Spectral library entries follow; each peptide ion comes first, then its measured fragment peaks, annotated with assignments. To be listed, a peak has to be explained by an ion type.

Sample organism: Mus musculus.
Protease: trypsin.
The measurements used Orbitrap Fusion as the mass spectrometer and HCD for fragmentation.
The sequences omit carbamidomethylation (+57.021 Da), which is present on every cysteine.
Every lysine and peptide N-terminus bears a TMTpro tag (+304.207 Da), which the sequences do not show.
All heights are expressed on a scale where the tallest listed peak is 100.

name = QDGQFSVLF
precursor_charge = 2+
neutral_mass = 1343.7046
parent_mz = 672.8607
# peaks
101.071/4 = Q immonium
120.081/52 = F immonium
159.113/4 = internal-SV-CO
166.086/9 = y1
185.165/4 = internal-VL-CO
186.088/3 = internal-GQ
187.108/3 = internal-SV
213.160/3 = internal-VL
217.097/16 = internal-FS-H2O
235.108/4 = internal-FS
279.171/19 = y2
301.115/3 = internal-DGQ
305.215/4 = whole tag
433.275/33 = b1
531.276/3 = b2-NH3
548.302/36 = b2
605.323/31 = b3
705.387/11 = a4
715.371/5 = b4-H2O
733.382/100 = b4
852.455/7 = a5
880.451/15 = b5
939.487/5 = a6
949.472/78 = b6-H2O
967.483/29 = b6
1038.557/6 = a7
1048.540/11 = b7-H2O
1066.550/9 = b7
Estimated confidence: secure

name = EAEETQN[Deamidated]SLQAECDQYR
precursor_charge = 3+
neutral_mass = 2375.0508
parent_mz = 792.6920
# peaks
101.071/14 = Q immonium
102.055/19 = E immonium
158.093/8 = y1-NH3
175.119/25 = y1
230.114/17 = internal-TQ
231.098/9 = internal-ET
244.093/17 = internal-QN[Deamidated]
305.216/11 = whole tag
338.182/17 = y2
345.141/17 = internal-TQN[Deamidated]
404.126/12 = internal-CDQ
434.259/30 = b1
466.242/49 = y3
477.301/9 = a2
505.297/30 = b2
526.217/13 = y8-H2O^2
581.268/21 = y4
634.340/74 = b3
735.388/14 = a4
741.301/35 = y5
763.382/100 = b4
846.422/25 = b5-H2O
864.429/39 = b5
870.343/60 = y6
941.381/96 = y7
992.487/14 = b6
1051.430/13 = y8-H2O
1052.413/32 = y8-NH3
1069.439/54 = y8
1107.514/21 = b7
1176.538/26 = b8-H2O
1182.516/17 = y9
1194.554/13 = b8
1269.552/12 = y10
1384.581/10 = y11
Estimated confidence: secure

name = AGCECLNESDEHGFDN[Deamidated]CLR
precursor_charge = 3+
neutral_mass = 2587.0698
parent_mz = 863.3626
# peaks
110.071/42 = H immonium
175.119/22 = y1
376.251/16 = b1
448.235/100 = y3
510.223/16 = y8^2
545.254/19 = y4-H2O
563.263/49 = y4
593.306/19 = b3
678.290/21 = y5
722.351/44 = b4
797.321/14 = y13^2
825.352/13 = y6
882.379/97 = b5
1019.439/24 = y8
Estimated confidence: secure

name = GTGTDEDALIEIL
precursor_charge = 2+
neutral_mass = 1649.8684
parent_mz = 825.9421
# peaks
102.055/4 = E immonium
227.176/4 = y2-H2O
245.187/7 = y2
305.216/4 = whole tag
356.219/5 = y3-H2O
360.105/11 = internal-DED
362.237/5 = b1
463.285/11 = b2
520.306/7 = b3
621.356/19 = b4
736.383/34 = b5
865.425/6 = b6
980.452/45 = b7
1051.490/100 = b8
1136.581/5 = a9
1146.565/4 = b9-H2O
1164.574/41 = b9
Estimated confidence: secure

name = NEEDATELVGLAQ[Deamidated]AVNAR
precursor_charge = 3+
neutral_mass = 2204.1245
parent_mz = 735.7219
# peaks
102.055/16 = E immonium
175.119/16 = y1
305.216/20 = whole tag
459.265/14 = y4
530.307/23 = y5
548.301/18 = b2
659.349/27 = y6
677.347/23 = b3
730.386/40 = y7
792.373/40 = b4
843.470/22 = y8
863.410/33 = b5
900.492/100 = y9
946.445/31 = b6-H2O
964.450/14 = b6
999.559/35 = y10
1093.501/65 = b7
1112.646/15 = y11
1206.585/10 = b8
Estimated confidence: probable